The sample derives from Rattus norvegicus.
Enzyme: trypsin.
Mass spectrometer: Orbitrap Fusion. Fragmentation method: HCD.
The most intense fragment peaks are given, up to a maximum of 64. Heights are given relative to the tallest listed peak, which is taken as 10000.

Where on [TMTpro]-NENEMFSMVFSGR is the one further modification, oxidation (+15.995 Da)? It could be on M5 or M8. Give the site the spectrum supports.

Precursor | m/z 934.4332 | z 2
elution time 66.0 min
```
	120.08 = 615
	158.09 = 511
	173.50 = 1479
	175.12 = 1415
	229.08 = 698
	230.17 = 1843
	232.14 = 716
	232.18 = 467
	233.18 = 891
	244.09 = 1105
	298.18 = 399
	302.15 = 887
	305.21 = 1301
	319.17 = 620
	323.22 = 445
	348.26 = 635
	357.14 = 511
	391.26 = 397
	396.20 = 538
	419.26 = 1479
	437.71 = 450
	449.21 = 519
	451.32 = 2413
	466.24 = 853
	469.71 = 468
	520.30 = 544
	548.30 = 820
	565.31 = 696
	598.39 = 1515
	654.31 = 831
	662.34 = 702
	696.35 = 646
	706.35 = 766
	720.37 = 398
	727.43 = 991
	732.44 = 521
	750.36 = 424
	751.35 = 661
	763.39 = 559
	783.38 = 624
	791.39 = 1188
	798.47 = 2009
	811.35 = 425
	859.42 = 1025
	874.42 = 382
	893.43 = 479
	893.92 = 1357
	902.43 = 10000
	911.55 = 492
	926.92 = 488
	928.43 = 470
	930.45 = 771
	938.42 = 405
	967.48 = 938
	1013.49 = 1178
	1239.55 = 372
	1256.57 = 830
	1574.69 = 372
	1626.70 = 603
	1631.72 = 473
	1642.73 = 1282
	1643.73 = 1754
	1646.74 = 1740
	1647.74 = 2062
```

The fragment evidence, y6 at 696.35, y7 at 783.38 and y8 at 930.45, agrees with M5 but not with M8. M5 carries the modification: [TMTpro]-NENEM[Oxidation]FSMVFSGR.

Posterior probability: 0.99
What each peak is:
- 175.12: y1 +R
- 232.14: y2 +G
- 319.17: y3 +S
- 466.24: y4 +F
- 565.31: y5 +V
- 696.35: y6 +M
- 783.38: y7 +S
- 930.45: y8 +F
- 419.26: b1 +[TMTpro]-N
- 548.30: b2 +E
- 662.34: b3 +N
- 791.39: b4 +E
- 938.42: b5 +M[Oxidation]
- 158.09: y1-NH3
- 302.15: y3-NH3
- 449.21: y4-NH3
- 1013.49: y9-CH4SO
- 1256.57: y11-CH4SO
- 874.42: b5-CH4SO
- 391.26: a1
- 520.30: a2
- 763.39: a4
- 902.43: precursor-CH4SO++
- 120.08: Imm-F
- 305.21: intact tag